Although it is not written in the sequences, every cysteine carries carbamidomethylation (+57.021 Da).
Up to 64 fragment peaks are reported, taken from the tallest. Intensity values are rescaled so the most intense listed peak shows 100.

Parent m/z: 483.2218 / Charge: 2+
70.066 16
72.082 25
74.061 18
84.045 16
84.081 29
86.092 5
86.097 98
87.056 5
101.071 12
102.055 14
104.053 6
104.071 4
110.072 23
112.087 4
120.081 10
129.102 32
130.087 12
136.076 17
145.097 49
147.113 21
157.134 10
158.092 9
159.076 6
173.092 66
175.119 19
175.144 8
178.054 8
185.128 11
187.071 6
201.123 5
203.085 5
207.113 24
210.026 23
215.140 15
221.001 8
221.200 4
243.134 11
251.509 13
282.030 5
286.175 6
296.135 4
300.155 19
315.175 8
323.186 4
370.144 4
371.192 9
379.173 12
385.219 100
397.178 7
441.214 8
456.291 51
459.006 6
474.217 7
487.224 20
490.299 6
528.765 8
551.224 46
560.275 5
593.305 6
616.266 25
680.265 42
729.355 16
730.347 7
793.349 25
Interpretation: TALEGDGM[+15.9949]R
Conf.: very high, 99%
Also possible: none close
Mods: oxidation on M8
Formula: C37H64N12O16S
Precursor error: +0.7 ppm
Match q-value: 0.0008
Observed mass: 964.429 Da
Order not fixed by the main ion series: T1-A2, G5-D6, G7-M8
Peak labels: 86.097 -> imm L/I, 173.092 -> b2, 145.097 -> a2, 551.224 -> y5, 680.265 -> y6, 616.266 -> y6-CH4SO, 793.349 -> y7, 487.224 -> y5-CH4SO, 175.119 -> y1, 300.155 -> internal LEG, 74.061 -> a1, 729.355 -> y7-CH4SO, 84.045 -> imm E-H2O, 102.055 -> imm E, 379.173 -> y3, 371.192 -> internal ALEG, 158.092 -> y1-NH3, 315.175 -> y3-CH4SO, 397.178 -> y7++, 474.217 -> p-H2O++, 104.053 -> imm M, 286.175 -> b3, 112.087 -> imm R-NH3

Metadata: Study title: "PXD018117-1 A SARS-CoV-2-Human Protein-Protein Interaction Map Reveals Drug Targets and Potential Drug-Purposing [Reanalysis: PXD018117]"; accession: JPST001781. The digest was prepared with trypsin. The spectra were recorded on Q Exactive Plus.